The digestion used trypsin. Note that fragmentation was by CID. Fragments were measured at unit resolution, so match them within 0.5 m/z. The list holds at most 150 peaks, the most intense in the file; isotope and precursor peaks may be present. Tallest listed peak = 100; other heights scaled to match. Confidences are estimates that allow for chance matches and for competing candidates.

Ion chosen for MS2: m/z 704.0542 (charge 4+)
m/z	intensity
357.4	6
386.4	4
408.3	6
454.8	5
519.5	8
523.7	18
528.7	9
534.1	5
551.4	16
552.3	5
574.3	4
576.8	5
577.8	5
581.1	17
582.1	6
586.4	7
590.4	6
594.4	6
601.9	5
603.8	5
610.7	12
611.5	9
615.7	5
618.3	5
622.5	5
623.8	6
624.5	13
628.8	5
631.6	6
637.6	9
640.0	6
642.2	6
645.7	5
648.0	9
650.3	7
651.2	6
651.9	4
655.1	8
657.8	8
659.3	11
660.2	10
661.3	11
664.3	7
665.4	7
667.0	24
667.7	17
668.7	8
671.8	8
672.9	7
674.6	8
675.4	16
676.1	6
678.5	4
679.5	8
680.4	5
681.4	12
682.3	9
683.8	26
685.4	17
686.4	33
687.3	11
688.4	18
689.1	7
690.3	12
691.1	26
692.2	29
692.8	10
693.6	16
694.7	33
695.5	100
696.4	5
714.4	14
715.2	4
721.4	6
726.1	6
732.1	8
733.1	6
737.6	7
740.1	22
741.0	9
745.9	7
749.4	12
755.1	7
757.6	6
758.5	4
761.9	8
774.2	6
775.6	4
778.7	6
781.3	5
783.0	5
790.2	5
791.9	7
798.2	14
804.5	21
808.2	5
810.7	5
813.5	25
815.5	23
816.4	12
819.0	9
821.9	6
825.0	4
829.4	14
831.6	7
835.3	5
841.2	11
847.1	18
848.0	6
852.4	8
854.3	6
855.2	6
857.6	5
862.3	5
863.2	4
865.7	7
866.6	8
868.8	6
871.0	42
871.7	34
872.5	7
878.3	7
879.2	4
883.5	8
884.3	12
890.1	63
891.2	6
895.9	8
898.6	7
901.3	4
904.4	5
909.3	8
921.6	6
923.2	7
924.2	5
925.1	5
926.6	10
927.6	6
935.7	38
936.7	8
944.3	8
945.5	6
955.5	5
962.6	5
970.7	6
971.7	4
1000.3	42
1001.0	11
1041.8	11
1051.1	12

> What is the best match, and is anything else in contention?
FSDKNEEKELEEFDEETYM(ox)EQK (0.99)

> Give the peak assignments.
| m/z | ion |
|---|---|
| 551.4 | y4 |
| 714.4 | y5 |
| 815.5 | y6 |
| 675.4 | b11(2+) |
| 740.1 | b12(2+) |
| 813.5 | b13(2+) |
| 871.0 | b14(2+) |
| 935.7 | b15(2+) |
| 1000.3 | b16(2+) |
| 552.3 | y4 13C |
| 715.2 | y5 13C |
| 816.4 | y6 13C |

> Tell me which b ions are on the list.
b11, b12, b13, b14, b15 and b16.

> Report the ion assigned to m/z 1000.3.
m/z 1000.3 is identified as b16(2+), representing the first 16 residues (FSDKNEEKELEEFDEE), charge 2+.